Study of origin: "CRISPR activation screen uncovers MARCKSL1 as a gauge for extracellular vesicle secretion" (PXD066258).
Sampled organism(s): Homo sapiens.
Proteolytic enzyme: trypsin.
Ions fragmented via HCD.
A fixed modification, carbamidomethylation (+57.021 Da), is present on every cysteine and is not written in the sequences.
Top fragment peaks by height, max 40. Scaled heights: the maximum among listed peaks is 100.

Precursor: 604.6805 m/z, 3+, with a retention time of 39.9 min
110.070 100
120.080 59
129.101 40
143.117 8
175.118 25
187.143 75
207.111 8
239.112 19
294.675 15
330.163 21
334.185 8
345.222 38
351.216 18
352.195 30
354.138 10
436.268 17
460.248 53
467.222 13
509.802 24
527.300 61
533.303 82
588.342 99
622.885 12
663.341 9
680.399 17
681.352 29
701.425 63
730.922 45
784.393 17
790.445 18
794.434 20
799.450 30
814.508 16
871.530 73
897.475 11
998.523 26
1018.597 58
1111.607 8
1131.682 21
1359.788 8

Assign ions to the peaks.
175.118 [y1] | 345.222 [y3] | 460.248 [y4] | 588.342 [y5] | 294.675 [y5++] | 701.425 [y6] | 351.216 [y6++] | 814.508 [y7] | 871.530 [y8] | 436.268 [y8++] | 1018.597 [y9] | 509.802 [y9++] | 1131.682 [y10] | 622.885 [y11++] | 1359.788 [y12] | 680.399 [y12++] | 730.922 [y13++] | 799.450 [y14++] | 533.303 [y14+++] | 352.195 [b3] | 681.352 [b6] | 794.434 [b7] | 998.523 [b9] | 1111.607 [b10] | 790.445 [y14-H2O++] | 334.185 [b3-H2O] | 663.341 [b6-H2O] | 187.143 [a2] | 239.112 [HT internal] | 330.163 [TDI internal] | 354.138 [HTD internal] | 467.222 [LHTD internal] | 110.070 [H immonium] | 120.080 [F immonium]

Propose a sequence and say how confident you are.
TLHTDILFGLIKDVAR
Chance of being right: 0.99